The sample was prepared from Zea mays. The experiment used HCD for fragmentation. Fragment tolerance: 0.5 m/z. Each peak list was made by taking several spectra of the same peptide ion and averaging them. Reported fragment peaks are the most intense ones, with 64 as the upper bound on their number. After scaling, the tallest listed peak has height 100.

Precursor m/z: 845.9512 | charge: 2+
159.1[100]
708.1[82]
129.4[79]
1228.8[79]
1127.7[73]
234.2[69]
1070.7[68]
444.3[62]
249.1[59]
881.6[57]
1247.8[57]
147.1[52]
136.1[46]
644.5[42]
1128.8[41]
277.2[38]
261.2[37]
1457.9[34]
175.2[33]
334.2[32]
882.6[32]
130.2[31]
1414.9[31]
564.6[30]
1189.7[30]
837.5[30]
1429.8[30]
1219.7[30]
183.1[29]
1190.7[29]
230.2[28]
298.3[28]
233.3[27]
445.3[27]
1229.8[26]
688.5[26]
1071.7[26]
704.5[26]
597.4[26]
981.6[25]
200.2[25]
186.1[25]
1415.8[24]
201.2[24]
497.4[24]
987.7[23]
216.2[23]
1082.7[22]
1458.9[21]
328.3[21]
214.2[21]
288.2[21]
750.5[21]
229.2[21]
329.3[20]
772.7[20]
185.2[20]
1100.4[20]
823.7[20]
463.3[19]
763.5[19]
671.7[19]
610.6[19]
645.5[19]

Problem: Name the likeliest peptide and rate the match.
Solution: FEWTGPLRPYPISK 99%

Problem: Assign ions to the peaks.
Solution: immonium W = 159.1, y12++ = 708.1, y11 = 1228.8, y10 = 1127.7, y2 = 234.2, y9 = 1070.7, y4 = 444.3, a2 = 249.1, b10 = 1247.8, y1 = 147.1, immonium Y = 136.1, y10 isotope = 1128.8, b2 = 277.2, b12 = 1457.9, y12 = 1414.9, y10++ = 564.6, a10 = 1219.7, y11 isotope = 1229.8, y9 isotope = 1071.7, y6 = 704.5, y12 isotope = 1415.8, b8 = 987.7, y2-H2O = 216.2, b12 isotope = 1458.9, y13++ = 772.7, b3 = 463.3, y13-H2O++ = 763.5

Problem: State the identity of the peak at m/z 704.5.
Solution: Assignment for m/z 704.5: y6, i.e. the last 6 residues (PYPISK), charge 1+.

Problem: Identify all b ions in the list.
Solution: b2, b3, b8, b10 and b12.

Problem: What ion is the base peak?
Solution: The annotation at m/z 159.1 is immonium W, which stands for the immonium ion of tryptophan.

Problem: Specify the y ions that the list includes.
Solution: y1, y2, y4, y6, y9, y10, y11, y12 and y13.